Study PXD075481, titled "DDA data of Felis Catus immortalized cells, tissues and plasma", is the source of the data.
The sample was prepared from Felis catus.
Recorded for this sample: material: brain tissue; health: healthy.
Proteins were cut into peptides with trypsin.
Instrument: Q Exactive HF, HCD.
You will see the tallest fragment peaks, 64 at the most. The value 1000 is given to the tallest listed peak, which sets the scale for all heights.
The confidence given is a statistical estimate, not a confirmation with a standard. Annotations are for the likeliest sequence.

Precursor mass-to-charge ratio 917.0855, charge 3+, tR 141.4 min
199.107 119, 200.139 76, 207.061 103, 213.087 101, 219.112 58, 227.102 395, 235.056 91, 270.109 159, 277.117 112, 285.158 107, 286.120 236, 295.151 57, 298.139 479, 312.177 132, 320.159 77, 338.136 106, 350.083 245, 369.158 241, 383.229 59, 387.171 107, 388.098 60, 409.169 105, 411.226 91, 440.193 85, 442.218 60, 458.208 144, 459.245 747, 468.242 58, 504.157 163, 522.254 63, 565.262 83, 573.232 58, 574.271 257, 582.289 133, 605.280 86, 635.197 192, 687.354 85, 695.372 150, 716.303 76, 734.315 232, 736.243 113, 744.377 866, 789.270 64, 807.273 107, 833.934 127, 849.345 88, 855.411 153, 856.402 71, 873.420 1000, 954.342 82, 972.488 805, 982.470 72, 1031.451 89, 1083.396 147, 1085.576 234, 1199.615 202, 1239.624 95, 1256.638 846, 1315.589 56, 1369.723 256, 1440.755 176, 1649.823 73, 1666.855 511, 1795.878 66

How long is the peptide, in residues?
Residues: 25.

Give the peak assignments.
312.177 y(2) | 459.245 y(3) | 574.271 y(4) | 687.354 y(5) | 744.377 y(6) | 873.420 y(7) | 972.488 y(8) | 1085.576 y(9) | 1199.615 y(10) | 1256.638 y(11) | 1369.723 y(12) | 1440.755 y(13) | 1666.855 y(15) | 833.934 y(15)++ | 1795.878 y(16) | 235.056 b(2) | 350.083 b(3) | 504.157 b(5) | 635.197 b(6) | 736.243 b(7) | 807.273 b(8) | 954.342 b(9) | 1083.396 b(10) | 295.151 y(2)-NH3 | 442.218 y(3)-NH3 | 855.411 y(7)-H2O | 856.402 y(7)-NH3 | 1239.624 y(11)-NH3 | 1649.823 y(15)-NH3 | 789.270 b(8)-H2O | 207.061 a(2) | 199.107 int EP-CO | 213.087 int DP | 219.112 int AF | 227.102 int EP | 270.109 int DPG | 277.117 int FE | 286.120 int PGM | 298.139 int PEA | 320.159 int TAF | 387.171 int PGMT | 411.226 int PEAL | 458.208 int PGMTA | 468.242 int PEALG | 582.289 int PEALGN

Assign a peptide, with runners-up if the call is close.
MCDPGMTAFEPEALGNLVEGLDFHR (confidence 99%)

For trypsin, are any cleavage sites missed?
Count: 0.

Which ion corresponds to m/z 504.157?
The peak at m/z 504.157 is the ion b(5), which here means the first 5 residues (MCDPG), charge 1+.